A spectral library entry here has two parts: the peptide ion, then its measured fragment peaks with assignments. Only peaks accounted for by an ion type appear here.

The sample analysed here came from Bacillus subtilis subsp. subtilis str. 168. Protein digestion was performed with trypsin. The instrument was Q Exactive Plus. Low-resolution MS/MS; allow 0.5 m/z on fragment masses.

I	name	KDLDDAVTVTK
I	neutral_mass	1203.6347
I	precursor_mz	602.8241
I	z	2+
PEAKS
mz[1076.52] = 1.000 = y10
mz[733.42] = 0.455 = y7
mz[961.47] = 0.423 = y9
mz[1077.63] = 0.393 = y10 isotope
mz[848.42] = 0.371 = y8
mz[957.48] = 0.298 = b9
mz[618.38] = 0.221 = y6
mz[757.46] = 0.198 = b7
mz[448.33] = 0.193 = y4
mz[248.16] = 0.177 = y2
mz[1058.46] = 0.175 = b10
mz[472.38] = 0.171 = b4 or y9-H2O++
mz[570.30] = 0.144 = b5-NH3
mz[962.58] = 0.143 = y9 isotope
mz[734.45] = 0.125 = y7 isotope
mz[939.45] = 0.116 = b9-H2O
mz[858.37] = 0.108 = b8
mz[569.30] = 0.107 = b5-H2O
mz[455.20] = 0.105 = b4-NH3
mz[849.45] = 0.105 = y8 isotope
mz[357.21] = 0.102 = b3
mz[840.49] = 0.099 = b8-H2O
mz[244.12] = 0.091 = b2
mz[547.42] = 0.087 = y5
mz[226.04] = 0.086 = b2-H2O
mz[1040.43] = 0.080 = b10-H2O
mz[347.30] = 0.066 = y3
mz[958.54] = 0.057 = b9 isotope
mz[340.24] = 0.051 = b3-NH3
mz[758.57] = 0.050 = b7 isotope
mz[339.18] = 0.049 = b3-H2O
mz[230.12] = 0.046 = y2-H2O
mz[456.25] = 0.041 = b4-NH3 isotope
mz[841.59] = 0.041 = b8-H2O isotope
mz[619.30] = 0.040 = y6 isotope
mz[859.43] = 0.039 = b8 isotope
mz[739.42] = 0.036 = b7-H2O
Reliability: 0.99